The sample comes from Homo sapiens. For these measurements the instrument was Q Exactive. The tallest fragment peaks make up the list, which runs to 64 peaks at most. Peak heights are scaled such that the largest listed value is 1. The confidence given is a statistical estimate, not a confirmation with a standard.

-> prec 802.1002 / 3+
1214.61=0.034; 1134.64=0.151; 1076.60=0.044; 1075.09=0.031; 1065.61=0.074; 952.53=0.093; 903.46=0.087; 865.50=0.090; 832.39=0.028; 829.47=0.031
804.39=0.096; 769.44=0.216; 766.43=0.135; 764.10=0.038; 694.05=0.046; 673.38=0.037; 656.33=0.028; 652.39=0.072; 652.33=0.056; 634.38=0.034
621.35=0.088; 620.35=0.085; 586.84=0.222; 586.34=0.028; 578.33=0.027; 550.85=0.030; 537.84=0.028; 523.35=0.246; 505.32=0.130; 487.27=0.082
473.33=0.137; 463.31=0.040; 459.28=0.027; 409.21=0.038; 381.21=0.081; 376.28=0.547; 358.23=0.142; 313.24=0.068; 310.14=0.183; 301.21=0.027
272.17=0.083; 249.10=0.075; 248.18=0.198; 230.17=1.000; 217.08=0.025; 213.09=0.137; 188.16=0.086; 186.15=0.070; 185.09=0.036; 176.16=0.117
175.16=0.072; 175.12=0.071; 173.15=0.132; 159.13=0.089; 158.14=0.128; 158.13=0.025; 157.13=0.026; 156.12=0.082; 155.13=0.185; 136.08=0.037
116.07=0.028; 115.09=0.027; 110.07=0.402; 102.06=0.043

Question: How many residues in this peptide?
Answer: Peptide length = 14 residues.

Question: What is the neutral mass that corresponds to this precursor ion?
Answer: The calculation (m/z − 1.00728) × 3 returns 2403.279 Da.

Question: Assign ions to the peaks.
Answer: 102.06: imm. E; 230.17: whole tag; 358.23: b1; 376.28: y1; 459.28: a2; 487.27: b2; 523.35: y2; 578.33: b6-NH3²⁺; 586.84: b6²⁺; 621.35: b7-H3PO4²⁺; 634.38: y3-H2O; 652.39: y3; 766.43: y4; 769.44: p-H3PO4³⁺; 865.50: y5; 952.53: y6; 1065.61: y7; 1134.64: y8-H3PO4; 1214.61: y8-H2O

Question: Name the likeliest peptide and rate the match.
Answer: [TMT6plex]-QEGRK[TMT6plex]DS[Phospho]LSVNEFK[TMT6plex] (firm)

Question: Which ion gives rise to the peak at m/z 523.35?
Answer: m/z 523.35 corresponds to y2, i.e. the last 2 residues (FK), charge 1+.

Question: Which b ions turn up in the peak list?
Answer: b1, b2 and b6.

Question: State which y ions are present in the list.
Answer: y1, y2, y3, y4, y5, y6 and y7.

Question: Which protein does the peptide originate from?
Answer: Protein S100-A13 (S100A13, Q99584), residues 26 to 39.